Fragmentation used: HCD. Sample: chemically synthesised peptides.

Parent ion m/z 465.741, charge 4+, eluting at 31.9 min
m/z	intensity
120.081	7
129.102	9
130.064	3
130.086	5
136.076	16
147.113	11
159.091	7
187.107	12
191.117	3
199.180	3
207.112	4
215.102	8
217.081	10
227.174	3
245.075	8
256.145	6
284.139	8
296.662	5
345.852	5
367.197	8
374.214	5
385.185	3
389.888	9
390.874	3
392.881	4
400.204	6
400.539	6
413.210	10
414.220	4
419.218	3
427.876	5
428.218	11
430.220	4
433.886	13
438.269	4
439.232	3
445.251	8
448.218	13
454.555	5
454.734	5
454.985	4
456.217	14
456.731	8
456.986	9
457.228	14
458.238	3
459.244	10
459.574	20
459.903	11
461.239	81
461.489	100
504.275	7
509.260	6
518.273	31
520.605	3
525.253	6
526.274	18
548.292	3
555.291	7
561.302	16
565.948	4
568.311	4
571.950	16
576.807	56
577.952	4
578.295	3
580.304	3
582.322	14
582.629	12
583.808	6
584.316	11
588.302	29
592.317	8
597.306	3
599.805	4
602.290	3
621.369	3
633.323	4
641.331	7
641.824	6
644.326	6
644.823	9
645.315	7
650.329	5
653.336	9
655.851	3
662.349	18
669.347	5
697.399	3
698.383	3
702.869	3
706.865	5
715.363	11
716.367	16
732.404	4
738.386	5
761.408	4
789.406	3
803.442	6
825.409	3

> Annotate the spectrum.
147.113: y1
448.218: y3
561.302: y4
662.349: y5
825.409: y6
413.210: y6++
525.253: y8++
653.336: y10++
702.869: y11++
738.386: y12++
526.274: y13+++
588.302: y14+++
284.139: b2
385.185: b3
456.217: b4
555.291: b5
518.273: b9++
345.852: b9+++
599.805: b10++
400.204: b10+++
650.329: b11++
433.886: b11+++
706.865: b12++
571.950: b14+++
129.102: y1-H2O
130.086: y1-NH3
645.315: y5-NH3
580.304: y9-H2O++
644.326: y10-H2O++
644.823: y10-NH3++
509.260: b9-H2O++
256.145: a2
461.239: parent-H2O++++
461.489: parent-NH3++++
458.238: int(WTAV)
136.076: immonium Y
159.091: immonium W
400.539: b10+++ isotope

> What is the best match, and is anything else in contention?
1. PWTAVQKSHYTIWDK, near certain

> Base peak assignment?
The peak at m/z 461.489 is parent-NH3++++: the whole peptide after loss of ammonia.

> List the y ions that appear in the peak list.
y1, y3, y4, y5, y6, y8, y10, y11, y12, y13 and y14.